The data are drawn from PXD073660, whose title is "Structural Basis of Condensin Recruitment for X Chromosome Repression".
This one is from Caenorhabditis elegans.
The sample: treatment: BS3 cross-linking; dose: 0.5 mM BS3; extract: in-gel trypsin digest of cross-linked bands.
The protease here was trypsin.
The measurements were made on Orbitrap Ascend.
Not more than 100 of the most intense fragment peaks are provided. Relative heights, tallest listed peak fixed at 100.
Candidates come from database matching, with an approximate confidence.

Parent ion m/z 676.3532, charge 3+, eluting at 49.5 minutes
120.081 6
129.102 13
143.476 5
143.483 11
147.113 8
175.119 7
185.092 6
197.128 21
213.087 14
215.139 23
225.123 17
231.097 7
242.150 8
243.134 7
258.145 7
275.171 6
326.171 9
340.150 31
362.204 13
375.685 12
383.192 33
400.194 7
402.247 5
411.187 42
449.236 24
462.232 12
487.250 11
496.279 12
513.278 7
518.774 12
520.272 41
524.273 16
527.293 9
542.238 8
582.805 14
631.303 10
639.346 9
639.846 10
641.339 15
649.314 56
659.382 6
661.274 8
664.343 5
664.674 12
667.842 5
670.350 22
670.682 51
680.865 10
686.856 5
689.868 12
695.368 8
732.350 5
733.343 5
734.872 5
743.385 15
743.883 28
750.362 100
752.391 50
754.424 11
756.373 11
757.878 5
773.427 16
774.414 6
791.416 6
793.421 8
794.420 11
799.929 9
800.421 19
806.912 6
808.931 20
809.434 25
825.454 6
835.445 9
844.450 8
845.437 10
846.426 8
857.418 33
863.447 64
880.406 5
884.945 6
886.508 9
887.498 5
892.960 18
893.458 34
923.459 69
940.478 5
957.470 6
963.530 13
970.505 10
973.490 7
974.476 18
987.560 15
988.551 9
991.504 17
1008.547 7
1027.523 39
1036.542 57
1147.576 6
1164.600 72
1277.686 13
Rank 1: ELD(-h2o)ALNRELQLTEASSQK
Confidence: 50%
Alternative assignments: ELDALNRE(-h2o)LQLTEASSQK (prob. 25%)
The fragments leave the site open.
Neutral mass: 2026.038 Da
Fragment annotation (first sequence):
m/z 129.102: y1-H2O
m/z 147.113: y1
m/z 213.087: int. TE-H2O
m/z 215.139: a2
m/z 225.123: y4(2+)
m/z 231.097: int. TE
m/z 242.150: int. LQ
m/z 243.134: b2
m/z 258.145: y2-NH3
m/z 275.171: y2
m/z 340.150: b3
m/z 362.204: y3
m/z 375.685: y7(2+)
m/z 383.192: a4
m/z 400.194: int. NRE
m/z 411.187: b4
m/z 449.236: y4
m/z 462.232: b8(2+)
m/z 487.250: y9-H2O(2+)
m/z 496.279: a5
m/z 513.278: int. LNRE
m/z 518.774: b9(2+)
m/z 520.272: y5
m/z 524.273: b5
m/z 527.293: int. RELQ
m/z 582.805: b10(2+)
m/z 631.303: y6-H2O
m/z 639.346: b11(2+)
m/z 639.846: b11(2+) isotope
m/z 649.314: y6
m/z 670.350: parent-H2O(3+)
m/z 670.682: parent-NH3(3+)
m/z 680.865: b12-H2O(2+)
m/z 686.856: y12-NH3(2+)
m/z 689.868: b12(2+)
m/z 695.368: y12(2+)
m/z 732.350: y7-H2O
m/z 743.385: y13-H2O(2+)
m/z 743.883: y13-NH3(2+)
m/z 750.362: y7
m/z 752.391: y13(2+)
m/z 794.420: b7
m/z 799.929: y14-H2O(2+)
m/z 800.421: y14-NH3(2+)
m/z 808.931: y14(2+)
m/z 809.434: y14(2+) isotope
m/z 835.445: y15-H2O(2+)
m/z 844.450: y15(2+)
m/z 845.437: y8-H2O
m/z 846.426: y8-NH3
m/z 863.447: y8
m/z 892.960: y16(2+)
m/z 893.458: y16(2+) isotope
m/z 923.459: b8
m/z 973.490: y9-H2O
m/z 974.476: y9-NH3
m/z 991.504: y9
m/z 1008.547: a9
m/z 1036.542: b9
m/z 1147.576: b10-NH3
m/z 1164.600: b10
m/z 1277.686: b11